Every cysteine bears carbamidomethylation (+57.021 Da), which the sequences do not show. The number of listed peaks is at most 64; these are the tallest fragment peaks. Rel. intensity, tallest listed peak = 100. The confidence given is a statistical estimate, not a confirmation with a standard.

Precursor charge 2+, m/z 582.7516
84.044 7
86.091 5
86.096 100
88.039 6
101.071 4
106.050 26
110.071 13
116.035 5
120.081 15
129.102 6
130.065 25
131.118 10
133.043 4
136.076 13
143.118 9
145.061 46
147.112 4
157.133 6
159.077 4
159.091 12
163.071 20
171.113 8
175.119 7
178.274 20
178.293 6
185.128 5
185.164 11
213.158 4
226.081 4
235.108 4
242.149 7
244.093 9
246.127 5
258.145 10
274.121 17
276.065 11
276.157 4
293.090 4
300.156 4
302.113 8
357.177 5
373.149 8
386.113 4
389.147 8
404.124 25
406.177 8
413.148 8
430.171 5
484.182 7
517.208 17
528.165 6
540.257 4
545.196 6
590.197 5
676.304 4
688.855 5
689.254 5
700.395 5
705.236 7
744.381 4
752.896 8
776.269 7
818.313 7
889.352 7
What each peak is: y1 +S 106.050, y2 +G 163.071, y3 +L 276.157, b2 +IC 274.121, b3 +D 389.147, b4 +Q 517.208, b6 +WD 818.313, b7 +A 889.352, y1-H2O 88.039, y2-H2O 145.061, y3-H2O 258.145, a2 246.127, int LG-CO 143.118, int AL-CO 157.133, int LG 171.113, int AL 185.128, int ALG 242.149, int DQ 244.093, int CD 276.065, int DAL 300.156, int WD 302.113, int DALG 357.177, int WDA 373.149, int CDQ 404.124, int DQW 430.171, int DQWD 545.196, immonium Q-NH3 84.044, immonium L/I 86.096, immonium Q 101.071, immonium C(cam) 133.043, immonium W 159.091
Interpretation: ICDQWDALGS [almost certain, 99%]
Precursor mass error: -2.6 ppm | Cleavages seen: 7 of 9 | Protein match: Alpha-actinin-4 (ACTN4, O43707) | Residues whose order the peaks leave open: I1-C2, W5-D6

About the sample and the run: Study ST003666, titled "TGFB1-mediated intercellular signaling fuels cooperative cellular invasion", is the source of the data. The sample comes from Homo sapiens. Sample details: material: conditioned medium; strain: follower subpopulation. Protein digestion was performed with trypsin. The fragmentation method was HCD, and the measurements were made on Thermo Orbitrap Fusion Lumos Tribrid.